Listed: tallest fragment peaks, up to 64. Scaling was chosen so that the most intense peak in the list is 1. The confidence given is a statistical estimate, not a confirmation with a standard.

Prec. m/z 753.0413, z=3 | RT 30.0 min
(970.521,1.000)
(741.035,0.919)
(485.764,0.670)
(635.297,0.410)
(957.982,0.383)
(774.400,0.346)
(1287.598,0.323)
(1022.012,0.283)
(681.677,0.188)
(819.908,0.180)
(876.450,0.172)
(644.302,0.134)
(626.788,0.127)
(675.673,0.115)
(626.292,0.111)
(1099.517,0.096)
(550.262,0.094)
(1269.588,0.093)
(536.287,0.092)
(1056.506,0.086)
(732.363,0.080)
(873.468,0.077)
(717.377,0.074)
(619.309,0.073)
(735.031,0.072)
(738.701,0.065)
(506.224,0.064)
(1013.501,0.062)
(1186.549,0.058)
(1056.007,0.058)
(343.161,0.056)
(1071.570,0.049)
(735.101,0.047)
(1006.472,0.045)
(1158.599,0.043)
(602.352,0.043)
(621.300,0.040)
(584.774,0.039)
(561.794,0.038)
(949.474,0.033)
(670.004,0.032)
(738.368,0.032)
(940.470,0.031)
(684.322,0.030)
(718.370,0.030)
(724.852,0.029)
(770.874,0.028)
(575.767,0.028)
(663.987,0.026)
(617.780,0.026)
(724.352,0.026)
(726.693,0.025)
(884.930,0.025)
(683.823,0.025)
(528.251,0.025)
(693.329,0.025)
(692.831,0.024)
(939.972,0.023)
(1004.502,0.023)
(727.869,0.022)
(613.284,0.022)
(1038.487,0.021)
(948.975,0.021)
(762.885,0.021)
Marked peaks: 602.352 [y5], 717.377 [y6 +D], 774.400 [y7 +G], 873.468 [y8 +V], 970.521 [y9 +P], 485.764 [y9^2], 1071.570 [y10 +T], 536.287 [y10^2], 1158.599 [y11 +S], 762.885 [y15^2], 819.908 [y16^2 +N], 876.450 [y17^2 +L], 957.982 [y18^2 +Y], 1022.012 [y19^2 +Q], 681.677 [y19^3], 343.161 [b3 +DVQ], 506.224 [b4 +Y], 619.309 [b5 +L], 1099.517 [b10], 550.262 [b10^2], 1186.549 [b11 +S], 1287.598 [b12 +T], 644.302 [b12^2], 692.831 [b13^2 +P], 770.874 [b15^2 +VG], 884.930 [b17^2 +DL], 1006.472 [b19^2 +NE], 1056.007 [b20^2 +V], 718.370 [y14-H2O^2], 948.975 [y18-H2O^2], 949.474 [y18-NH3^2], 1013.501 [y19-NH3^2], 584.774 [b11-H2O^2], 1269.588 [b12-H2O], 635.297 [b12-H2O^2], 683.823 [b13-H2O^2], 684.322 [b13-NH3^2], 693.329 [b13^2+i], 1056.506 [b20^2+i]
Sequence: DVQYLNAHGTSTPVGDLNEVK
Posterior probability: 99%
Chemical formula: C97H153N27O35 | Error: -0.1 ppm | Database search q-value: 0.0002 | Residues the ladder does not order: D1-V2, A7-T10, N18-E19

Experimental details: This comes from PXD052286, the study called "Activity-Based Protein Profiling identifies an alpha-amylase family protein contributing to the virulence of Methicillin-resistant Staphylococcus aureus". The sample originates from Staphylococcus aureus. Sample conditions: strain: USA300 JE2; material: cells; medium: tryptic soy agar with 100 mM MgCl2; time: 24 h growth; extract: streptavidin enrichment of probe-labelled proteins. Proteins were cut into peptides with trypsin. Instrument: LTQ Orbitrap (fragmentation by CID).